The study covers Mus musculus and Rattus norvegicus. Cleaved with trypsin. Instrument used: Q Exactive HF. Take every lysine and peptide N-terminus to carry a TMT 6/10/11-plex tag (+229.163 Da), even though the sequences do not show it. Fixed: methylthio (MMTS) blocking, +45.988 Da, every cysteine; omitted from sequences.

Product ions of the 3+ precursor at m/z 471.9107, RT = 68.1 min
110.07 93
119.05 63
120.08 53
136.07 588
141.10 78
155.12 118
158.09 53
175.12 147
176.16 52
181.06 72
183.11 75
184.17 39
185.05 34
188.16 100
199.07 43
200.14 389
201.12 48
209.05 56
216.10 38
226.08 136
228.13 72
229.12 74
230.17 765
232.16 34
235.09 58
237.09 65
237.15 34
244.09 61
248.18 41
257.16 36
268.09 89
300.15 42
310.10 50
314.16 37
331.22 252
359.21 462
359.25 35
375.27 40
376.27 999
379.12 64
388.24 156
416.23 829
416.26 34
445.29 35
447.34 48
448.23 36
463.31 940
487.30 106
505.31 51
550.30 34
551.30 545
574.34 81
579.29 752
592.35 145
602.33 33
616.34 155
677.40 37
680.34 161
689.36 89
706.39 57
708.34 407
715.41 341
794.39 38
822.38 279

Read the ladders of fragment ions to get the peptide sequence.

Precursor (3+) at m/z 471.9107: neutral mass 1412.710 Da.

y-ion ladder, read starting at the C-terminus, from H2O plus a proton (19.018):
y1 376.27: +357.25 = K(+229.16)
y2 463.31: +87.04 = S
y3 592.35: +129.04 = E
y4 706.39: +114.04 = N
Beyond the last y ion, up to the whole peptide (MH+): 707.33 = unidentified residues

Starting from a proton (1.007), the b series reads from the N-terminus:
b1 359.21: +358.20 = E with the terminal +229.16
b2 416.23: +57.02 = G
b3 579.29: +163.06 = Y
b4 708.34: +129.05 = E
b5 822.38: +114.04 = N
Going from the last b ion to the whole peptide (MH+ minus water): 573.33 = unidentified residues

Peptide match EGYENESK; calc. mass 1412.719 Da.

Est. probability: 99%
Peak assignments: 136.07 [immonium Y]; 216.10 [int. EN-CO]; 226.08 [int. EN-H2O]; 230.17 [tag ion]; 232.16 [y2^2]; 244.09 [int. EN]; 331.22 [a1]; 359.21 [b1]; 359.25 [y1-NH3]; 376.27 [y1]; 388.24 [a2]; 416.23 [b2]; 445.29 [y2-H2O]; 463.31 [y2]; 551.30 [a3]; 574.34 [y3-H2O]; 579.29 [b3]; 592.35 [y3]; 680.34 [a4]; 689.36 [y4-NH3]; 706.39 [y4]; 708.34 [b4]; 794.39 [a5]; 822.38 [b5]